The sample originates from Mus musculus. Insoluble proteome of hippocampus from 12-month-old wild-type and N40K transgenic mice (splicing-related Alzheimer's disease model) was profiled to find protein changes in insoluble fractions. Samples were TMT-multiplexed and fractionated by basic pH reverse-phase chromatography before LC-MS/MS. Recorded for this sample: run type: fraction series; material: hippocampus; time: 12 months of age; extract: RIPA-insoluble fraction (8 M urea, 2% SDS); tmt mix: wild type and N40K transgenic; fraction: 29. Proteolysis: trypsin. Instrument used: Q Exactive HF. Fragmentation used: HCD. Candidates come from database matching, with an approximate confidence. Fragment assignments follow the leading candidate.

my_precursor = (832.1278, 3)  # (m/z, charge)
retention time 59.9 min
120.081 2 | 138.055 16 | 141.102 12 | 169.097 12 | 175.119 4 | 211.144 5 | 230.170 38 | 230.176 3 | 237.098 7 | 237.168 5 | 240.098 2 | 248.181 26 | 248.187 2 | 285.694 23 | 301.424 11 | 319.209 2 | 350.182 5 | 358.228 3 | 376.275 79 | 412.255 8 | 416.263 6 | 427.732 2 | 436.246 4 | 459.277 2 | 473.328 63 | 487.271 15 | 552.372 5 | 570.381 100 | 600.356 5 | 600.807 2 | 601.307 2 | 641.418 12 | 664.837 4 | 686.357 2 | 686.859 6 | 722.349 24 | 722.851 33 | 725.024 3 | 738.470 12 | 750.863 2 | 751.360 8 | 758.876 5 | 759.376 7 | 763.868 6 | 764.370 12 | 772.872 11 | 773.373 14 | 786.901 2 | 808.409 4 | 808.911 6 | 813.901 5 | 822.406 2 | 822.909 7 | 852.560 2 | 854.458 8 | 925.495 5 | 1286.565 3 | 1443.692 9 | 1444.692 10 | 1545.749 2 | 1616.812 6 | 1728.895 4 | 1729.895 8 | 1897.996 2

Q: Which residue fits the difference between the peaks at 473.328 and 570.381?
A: Delta = 97.053; match: proline (P) (residue mass 97.053).

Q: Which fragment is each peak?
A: y1 376.275 | y2 473.328 | y2++ 237.168 | y3 570.381 | y3++ 285.694 | y4 641.418 | y5 738.470 | b2 358.228 | b3 487.271 | b4 600.356 | b6++ 436.246 | b9++ 600.807 | b10++ 664.837 | b11 1443.692 | b11++ 722.349 | b12++ 772.872 | b13++ 822.406 | y3-H2O 552.372 | b6-NH3 854.458 | b6-NH3++ 427.732 | b7-NH3 925.495 | b12-H2O++ 763.868 | b13-NH3++ 813.901 | a3 459.277 | internal-PA-CO 141.102 | internal-PA 169.097 | internal-LP 211.144 | whole tag 230.170 | b9++ iso1 601.307 | b11++ iso1 722.851 | b12++ iso1 773.373 | b11 iso1 1444.692

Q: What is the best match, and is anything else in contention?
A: [TMT6plex]-GAELRDAEEQDTVLPAPPK[TMT6plex]
Confidence: 0.99
Close rivals: none close

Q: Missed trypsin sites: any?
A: The number of missed sites is 1: after R5.